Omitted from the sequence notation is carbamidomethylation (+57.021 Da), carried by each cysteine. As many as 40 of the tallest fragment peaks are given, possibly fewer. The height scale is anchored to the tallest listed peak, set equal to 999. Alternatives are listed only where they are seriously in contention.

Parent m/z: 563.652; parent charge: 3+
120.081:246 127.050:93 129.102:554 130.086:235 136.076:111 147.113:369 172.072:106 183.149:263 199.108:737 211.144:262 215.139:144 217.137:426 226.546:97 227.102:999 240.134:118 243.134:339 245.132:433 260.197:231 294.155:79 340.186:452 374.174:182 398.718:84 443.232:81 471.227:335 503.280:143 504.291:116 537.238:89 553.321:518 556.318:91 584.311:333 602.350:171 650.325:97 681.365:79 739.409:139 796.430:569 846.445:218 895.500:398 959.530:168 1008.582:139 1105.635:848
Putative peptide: PEIMIPLVGHVNELK
Reliability: 99%
Chemical formula: C77H129N19O21S
Share of listed intensity explained: 88%
Protein: Pyruvate, phosphate dikinase (Ferpe_0884, H9UBV4)
Position in protein: 707-721
Measured neutral mass: 1687.934 Da
Cleavage: one end was not made by the enzyme
Order taken from the database: P1-E2, N12-E13
Marked peaks:
y1-H2O 129.102
y1-NH3 130.086
y1 147.113
int. IP-CO 183.149
a2 199.108
int. IP 211.144
int. EI-CO 215.139
int. IM-CO 217.137
b2 227.102
int. EI 243.134
int. IM 245.132
y2 260.197
int. VGH 294.155
b3 340.186
int. EIM 374.174
y7++ 398.718
a4 443.232
b4 471.227
y4 503.280
int. PLVGH 504.291
y10++ 553.321
a5 556.318
b5 584.311
y5 602.350
b6 681.365
y6 739.409
y7 796.430
y8 895.500
y9 1008.582
y10 1105.635

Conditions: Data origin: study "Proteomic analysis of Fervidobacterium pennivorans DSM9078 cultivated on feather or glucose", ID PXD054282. Species sampled: Fervidobacterium pennivorans DSM 9078. Experimental condition: strain: DSM 9078; genome: CP003260. Proteolysis was carried out with trypsin. Tandem mass spectra were obtained on Orbitrap Exploris 480.